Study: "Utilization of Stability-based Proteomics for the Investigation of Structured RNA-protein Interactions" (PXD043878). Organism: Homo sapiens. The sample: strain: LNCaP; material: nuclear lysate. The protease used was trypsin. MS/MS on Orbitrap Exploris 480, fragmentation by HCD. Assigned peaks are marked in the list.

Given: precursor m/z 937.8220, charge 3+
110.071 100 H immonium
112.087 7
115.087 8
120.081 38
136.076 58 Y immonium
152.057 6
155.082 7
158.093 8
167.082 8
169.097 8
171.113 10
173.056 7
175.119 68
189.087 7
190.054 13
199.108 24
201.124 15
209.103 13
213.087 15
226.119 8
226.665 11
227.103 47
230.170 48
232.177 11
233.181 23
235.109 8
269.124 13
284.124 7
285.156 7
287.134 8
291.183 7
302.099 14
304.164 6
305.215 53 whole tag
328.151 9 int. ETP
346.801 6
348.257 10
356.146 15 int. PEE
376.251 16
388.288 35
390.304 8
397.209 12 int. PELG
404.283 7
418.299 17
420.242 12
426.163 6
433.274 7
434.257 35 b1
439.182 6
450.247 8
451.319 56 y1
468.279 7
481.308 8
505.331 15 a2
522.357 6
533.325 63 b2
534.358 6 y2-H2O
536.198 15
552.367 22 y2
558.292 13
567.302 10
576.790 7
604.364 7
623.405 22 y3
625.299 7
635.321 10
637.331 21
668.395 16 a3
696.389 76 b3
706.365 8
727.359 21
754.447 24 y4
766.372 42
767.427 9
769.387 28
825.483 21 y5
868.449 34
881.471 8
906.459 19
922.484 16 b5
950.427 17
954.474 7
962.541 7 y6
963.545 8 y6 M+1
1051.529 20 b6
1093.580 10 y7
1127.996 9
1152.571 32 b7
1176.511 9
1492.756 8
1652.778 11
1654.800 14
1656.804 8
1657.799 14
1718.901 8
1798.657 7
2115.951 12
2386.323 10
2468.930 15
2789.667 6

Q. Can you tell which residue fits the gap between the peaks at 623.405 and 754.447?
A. The spacing comes out at 131.042. That corresponds to methionine (M), residue mass 131.040.

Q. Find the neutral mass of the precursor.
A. The neutral mass is 2810.444 Da, from (m/z − 1.00728) × 3.

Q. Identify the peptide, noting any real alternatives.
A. [TMTpro]-EVYPEETPELGAVMHAMATK[TMTpro]
Reliability: confident

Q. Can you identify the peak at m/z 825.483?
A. m/z 825.483 is due to y5, that is, the last 5 residues (AMATK), charge 1+.

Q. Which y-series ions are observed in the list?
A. y1, y2, y3, y4, y5, y6 and y7.

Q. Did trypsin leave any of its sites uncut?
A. Count: 0.

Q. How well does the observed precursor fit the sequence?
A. Against the calculated m/z of 937.8233, the error is -1.4 ppm.